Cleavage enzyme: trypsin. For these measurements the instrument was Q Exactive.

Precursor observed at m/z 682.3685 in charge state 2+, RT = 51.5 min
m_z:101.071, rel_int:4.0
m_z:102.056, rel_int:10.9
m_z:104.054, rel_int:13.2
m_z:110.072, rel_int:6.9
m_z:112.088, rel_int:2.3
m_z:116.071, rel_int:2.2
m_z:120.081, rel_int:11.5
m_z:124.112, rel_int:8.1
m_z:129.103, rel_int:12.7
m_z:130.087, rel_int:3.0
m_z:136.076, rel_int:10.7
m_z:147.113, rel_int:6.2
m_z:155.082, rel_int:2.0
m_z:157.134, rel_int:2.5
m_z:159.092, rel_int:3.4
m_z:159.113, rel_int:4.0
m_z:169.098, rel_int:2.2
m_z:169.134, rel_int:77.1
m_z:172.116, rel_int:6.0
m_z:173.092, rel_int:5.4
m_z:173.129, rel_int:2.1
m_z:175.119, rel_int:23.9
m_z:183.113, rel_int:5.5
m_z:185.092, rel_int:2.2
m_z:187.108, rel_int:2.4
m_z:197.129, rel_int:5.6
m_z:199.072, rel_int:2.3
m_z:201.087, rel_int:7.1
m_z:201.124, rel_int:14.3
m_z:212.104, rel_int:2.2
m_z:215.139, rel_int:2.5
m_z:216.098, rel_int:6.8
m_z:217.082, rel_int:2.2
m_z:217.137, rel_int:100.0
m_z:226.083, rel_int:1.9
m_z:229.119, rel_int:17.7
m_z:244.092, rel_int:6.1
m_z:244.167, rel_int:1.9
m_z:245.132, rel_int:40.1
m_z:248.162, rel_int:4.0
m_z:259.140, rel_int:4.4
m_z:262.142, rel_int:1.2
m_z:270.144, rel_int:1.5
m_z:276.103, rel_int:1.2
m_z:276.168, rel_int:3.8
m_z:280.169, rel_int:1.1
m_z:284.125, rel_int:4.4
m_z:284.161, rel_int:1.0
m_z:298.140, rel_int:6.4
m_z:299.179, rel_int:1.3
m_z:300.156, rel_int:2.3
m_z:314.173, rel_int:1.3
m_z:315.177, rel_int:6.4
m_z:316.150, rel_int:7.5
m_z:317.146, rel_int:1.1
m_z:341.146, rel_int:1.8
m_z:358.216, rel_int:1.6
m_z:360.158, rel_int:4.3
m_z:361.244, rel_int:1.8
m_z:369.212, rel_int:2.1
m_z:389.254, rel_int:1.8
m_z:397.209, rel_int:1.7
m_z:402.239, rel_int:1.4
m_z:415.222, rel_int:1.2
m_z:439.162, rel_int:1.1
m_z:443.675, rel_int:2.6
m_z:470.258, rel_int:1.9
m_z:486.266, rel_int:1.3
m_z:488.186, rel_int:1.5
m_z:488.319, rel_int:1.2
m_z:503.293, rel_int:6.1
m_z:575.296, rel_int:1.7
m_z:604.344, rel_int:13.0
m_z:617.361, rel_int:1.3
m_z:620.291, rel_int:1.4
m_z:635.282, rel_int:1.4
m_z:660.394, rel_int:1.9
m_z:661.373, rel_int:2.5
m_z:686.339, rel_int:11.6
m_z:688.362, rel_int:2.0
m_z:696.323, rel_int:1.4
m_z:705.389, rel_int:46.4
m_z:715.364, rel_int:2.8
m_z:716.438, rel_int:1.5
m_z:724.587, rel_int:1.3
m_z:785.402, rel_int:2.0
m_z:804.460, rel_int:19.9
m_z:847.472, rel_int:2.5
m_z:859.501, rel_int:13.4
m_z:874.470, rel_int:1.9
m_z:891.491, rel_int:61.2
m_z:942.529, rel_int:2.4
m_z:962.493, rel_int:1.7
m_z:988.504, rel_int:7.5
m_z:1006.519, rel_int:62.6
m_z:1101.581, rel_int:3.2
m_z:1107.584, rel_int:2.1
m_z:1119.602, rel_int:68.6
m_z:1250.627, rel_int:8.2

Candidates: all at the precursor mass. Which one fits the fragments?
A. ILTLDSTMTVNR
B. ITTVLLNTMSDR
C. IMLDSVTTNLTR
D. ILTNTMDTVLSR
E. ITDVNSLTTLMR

Choice C, IMLDSVTTNLTR. b and y ions that find a matching peak: 2 for A, 4 for B, 12 for C, 2 for D and 4 for E.

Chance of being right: 0.99
Fragment assignments: immonium M 104.054; immonium R-NH3 112.088; internal SV-CO 159.113; internal SV-H2O 169.098; internal VT-CO 173.129; y1 175.119; internal VT-H2O 183.113; internal SV 187.108; internal LT-H2O 197.129; internal VT 201.124; internal LT 215.139; internal TN 216.098; a2 217.137; internal LD 229.119; b2 245.132; y2-NH3 259.140; y2 276.168; internal LDS-H2O 298.140; internal LDS 316.150; internal TTN 317.146; b3 358.216; internal MLD 360.158; y3 389.254; internal LDSV 415.222; y4-NH3 486.266; y4 503.293; y5 604.344; y6-NH3 688.362; y6 705.389; y7 804.460; y8-NH3 874.470; y8 891.491; y9-H2O 988.504; y9 1006.519; y10-H2O 1101.581; y10 1119.602